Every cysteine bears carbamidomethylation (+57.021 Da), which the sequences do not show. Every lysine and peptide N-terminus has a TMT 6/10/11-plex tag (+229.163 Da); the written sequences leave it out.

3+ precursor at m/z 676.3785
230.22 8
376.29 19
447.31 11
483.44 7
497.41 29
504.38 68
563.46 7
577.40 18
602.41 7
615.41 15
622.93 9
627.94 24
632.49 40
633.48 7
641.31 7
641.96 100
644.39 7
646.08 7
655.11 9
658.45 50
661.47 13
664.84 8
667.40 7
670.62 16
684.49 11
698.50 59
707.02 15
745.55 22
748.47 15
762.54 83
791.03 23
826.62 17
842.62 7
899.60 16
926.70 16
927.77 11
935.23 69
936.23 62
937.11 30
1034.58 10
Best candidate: NKYECELQGAK
Conf.: very strong, 99%
Could also be: none found
Modified residues: only the fixed ones | Precursor mass error: +0.5 ppm | Matched intensity: 59% | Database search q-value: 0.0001
Identified fragments: 376.29 -> y1; 447.31 -> y2; 504.38 -> y3; 632.49 -> y4; 745.55 -> y5; 1034.58 -> y7; 842.62 -> y10 2+; 497.41 -> b4 2+; 577.40 -> b5 2+; 641.96 -> b6 2+; 698.50 -> b7 2+; 762.54 -> b8 2+; 791.03 -> b9 2+; 826.62 -> b10 2+; 615.41 -> y4-NH3; 655.11 -> y9-H2O 2+; 684.49 -> b2-NH3; 670.62 -> p-H2O 3+; 633.48 -> y4 13C

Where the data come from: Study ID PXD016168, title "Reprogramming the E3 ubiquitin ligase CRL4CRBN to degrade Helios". The sample was prepared from Homo sapiens. The sample: run type: fraction series; strain: Jurkat; material: cells; health: T-cell acute lymphoblastic leukemia cell line; time: 4 hours; tmt channels: vehicle (DMSO) x3, ALV1 1 µM, ALV2 1 µM; fraction: 10. Protein digestion was performed with trypsin. Instrument and fragmentation method: Orbitrap Fusion Lumos, CID. Expect fragment mass errors of up to 0.5 m/z.